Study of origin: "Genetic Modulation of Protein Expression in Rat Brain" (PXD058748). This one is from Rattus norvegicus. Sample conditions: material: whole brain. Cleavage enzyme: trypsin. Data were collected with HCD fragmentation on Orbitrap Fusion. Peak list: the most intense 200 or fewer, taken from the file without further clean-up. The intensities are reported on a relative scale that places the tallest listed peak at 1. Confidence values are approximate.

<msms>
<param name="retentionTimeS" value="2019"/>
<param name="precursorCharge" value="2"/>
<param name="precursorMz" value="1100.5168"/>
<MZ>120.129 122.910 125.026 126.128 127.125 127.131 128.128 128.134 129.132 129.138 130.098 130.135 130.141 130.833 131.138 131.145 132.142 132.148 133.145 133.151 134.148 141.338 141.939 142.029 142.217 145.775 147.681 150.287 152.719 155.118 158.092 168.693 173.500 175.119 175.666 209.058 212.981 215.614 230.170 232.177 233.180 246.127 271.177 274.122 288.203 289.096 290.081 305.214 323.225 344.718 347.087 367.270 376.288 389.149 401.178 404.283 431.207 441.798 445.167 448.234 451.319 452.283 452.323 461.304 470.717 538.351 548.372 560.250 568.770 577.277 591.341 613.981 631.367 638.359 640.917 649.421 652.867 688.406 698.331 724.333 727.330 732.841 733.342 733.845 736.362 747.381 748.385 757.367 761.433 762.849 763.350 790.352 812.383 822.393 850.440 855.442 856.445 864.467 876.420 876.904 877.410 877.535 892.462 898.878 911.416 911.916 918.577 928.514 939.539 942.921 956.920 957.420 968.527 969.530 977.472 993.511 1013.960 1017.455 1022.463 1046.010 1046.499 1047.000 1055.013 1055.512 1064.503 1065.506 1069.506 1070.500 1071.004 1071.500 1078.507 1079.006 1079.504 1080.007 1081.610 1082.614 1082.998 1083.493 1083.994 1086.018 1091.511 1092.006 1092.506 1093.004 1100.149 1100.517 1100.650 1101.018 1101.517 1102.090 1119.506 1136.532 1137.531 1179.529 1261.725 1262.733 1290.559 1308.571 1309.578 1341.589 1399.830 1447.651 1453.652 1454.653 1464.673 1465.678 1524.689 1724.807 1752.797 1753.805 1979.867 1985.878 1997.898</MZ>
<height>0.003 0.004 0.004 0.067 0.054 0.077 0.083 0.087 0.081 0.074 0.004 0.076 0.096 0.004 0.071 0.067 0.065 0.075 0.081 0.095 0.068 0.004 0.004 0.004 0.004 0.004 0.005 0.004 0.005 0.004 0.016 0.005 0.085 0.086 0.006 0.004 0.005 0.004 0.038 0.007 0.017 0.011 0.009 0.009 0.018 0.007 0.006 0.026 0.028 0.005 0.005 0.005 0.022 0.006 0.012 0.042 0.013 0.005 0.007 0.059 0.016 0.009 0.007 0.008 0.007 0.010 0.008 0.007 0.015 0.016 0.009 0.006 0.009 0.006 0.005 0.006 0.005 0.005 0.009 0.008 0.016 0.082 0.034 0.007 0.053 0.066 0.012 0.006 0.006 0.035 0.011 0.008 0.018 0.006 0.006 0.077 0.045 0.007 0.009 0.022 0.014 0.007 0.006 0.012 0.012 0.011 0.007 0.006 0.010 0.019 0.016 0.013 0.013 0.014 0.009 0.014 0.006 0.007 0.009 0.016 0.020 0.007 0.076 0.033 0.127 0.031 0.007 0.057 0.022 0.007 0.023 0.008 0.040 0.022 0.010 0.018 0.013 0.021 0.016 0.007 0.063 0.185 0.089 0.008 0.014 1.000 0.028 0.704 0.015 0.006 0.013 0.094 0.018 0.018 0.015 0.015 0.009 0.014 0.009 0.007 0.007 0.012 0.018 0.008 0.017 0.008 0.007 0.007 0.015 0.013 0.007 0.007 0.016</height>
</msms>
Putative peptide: [TMTpro]-VGC[Carbamidomethyl]DREDSTEAVEC[Carbamidomethyl]LR (near certain, 99%)
Modified residues: a TMTpro tag on the N-terminus, carbamidomethylation on C3 and carbamidomethylation on C14; Molecular formula: C81[13C]7H147N25[15N]2O34S2; Precursor mass error: -1.4 ppm; Intensity explained: 79%; Source protein: Neuroligin-2 (Nlgn2, Q62888); Protein's organism: Rattus norvegicus; Measured neutral mass: 2199.019 Da; Order taken from the database: none
Interpreted peaks: y1 = 175.119, y2 = 288.203, y3 = 448.234, y4 = 577.277, y6 = 747.381, y7 = 876.420, y8 = 977.472, y9 = 1064.503, y10 = 1179.529, y11 = 1308.571, y12 = 1464.673, y12++ = 732.841, y13++ = 790.352, y15++ = 898.878, b1 = 404.283, b2 = 461.304, b4 = 736.362, b5 = 892.462, b7 = 1136.532, b10 = 1453.652, b10++ = 727.330, b11 = 1524.689, b11++ = 762.849, b12++ = 812.383, b13 = 1752.797, b13++ = 876.904, b14++ = 956.920, y1-NH3 = 158.092, y2-NH3 = 271.177, y3-NH3 = 431.207, y4-NH3 = 560.250, y9-H2O = 1046.499, y11-H2O = 1290.559, y12-NH3 = 1447.651, y12-NH3++ = 724.333, b7-NH3 = 1119.506, a1 = 376.288, a5 = 864.467, a13 = 1724.807, precursor-H2O++ = 1091.511, precursor-NH3++ = 1092.006, precursor++ = 1100.517, internal-C[Carbamidomethyl]L-CO = 246.127, internal-C[Carbamidomethyl]L = 274.122, internal-EC[Carbamidomethyl] = 290.081, internal-VEC[Carbamidomethyl] = 389.149, internal-DRE = 401.178, cleaved tag = 305.214, reporter ion = 126.128, reporter ion = 127.125, reporter ion = 127.131, reporter ion = 128.128, reporter ion = 128.134, reporter ion = 129.132, reporter ion = 129.138, reporter ion = 130.135, reporter ion = 130.141, reporter ion = 131.138, reporter ion = 131.145, reporter ion = 132.142, reporter ion = 132.148, reporter ion = 133.145, reporter ion = 133.151, reporter ion = 134.148, y12++ isotope = 733.342, y12++ 2nd isotope = 733.845, y6 isotope = 748.385, b11++ isotope = 763.350, b13++ isotope = 877.410, b14++ isotope = 957.420, y9 isotope = 1065.506, precursor-NH3++ isotope = 1092.506, precursor-NH3++ 2nd isotope = 1093.004, precursor++ isotope = 1101.018, precursor++ 2nd isotope = 1101.517, b7 isotope = 1137.531, y11 isotope = 1309.578, b10 isotope = 1454.653, y12 isotope = 1465.678, b13 isotope = 1753.805